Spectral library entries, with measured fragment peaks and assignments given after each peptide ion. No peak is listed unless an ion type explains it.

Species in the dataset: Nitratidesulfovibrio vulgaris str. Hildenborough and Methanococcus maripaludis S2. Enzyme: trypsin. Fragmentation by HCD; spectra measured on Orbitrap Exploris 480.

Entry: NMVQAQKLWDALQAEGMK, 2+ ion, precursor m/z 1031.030
101.07 → 0.140 "Q immonium"
129.10 → 0.798 "y1-H2O"
130.09 → 0.133 "y1-NH3"
147.11 → 0.305 "y1"
185.13 → 0.114 "AL internal"
200.11 → 0.144 "QA internal"
218.10 → 0.424 "a2"
228.14 → 0.152 "VQ internal"
246.09 → 0.814 "b2"
278.16 → 0.153 "y2"
335.18 → 0.526 "y3"
345.16 → 0.850 "b3"
464.22 → 0.301 "y4"
473.22 → 0.272 "b4"
527.23 → 0.127 "b5-NH3"
535.26 → 0.627 "y5"
544.26 → 0.428 "b5"
663.32 → 0.297 "y6"
672.31 → 0.200 "b6"
776.41 → 0.259 "y7"
800.41 → 0.117 "b7"
847.44 → 0.657 "y8"
850.44 → 0.263 "y15-NH3^2"
858.95 → 0.295 "y15^2"
895.49 → 0.112 "b8-H2O"
896.48 → 0.125 "b8-NH3"
908.48 → 0.385 "y16^2"
913.50 → 0.584 "b8"
962.47 → 0.625 "y9"
1022.51 → 0.785 "precursor-NH3^2"
1148.55 → 1.000 "y10"
1214.60 → 0.244 "b10"
1261.63 → 0.940 "y11"
1285.63 → 0.151 "b11"
1389.73 → 0.660 "y12"
1398.72 → 0.165 "b12"
1517.78 → 0.276 "y13"
1588.83 → 0.387 "y14"
1716.89 → 0.215 "y15"
Confidence: 90%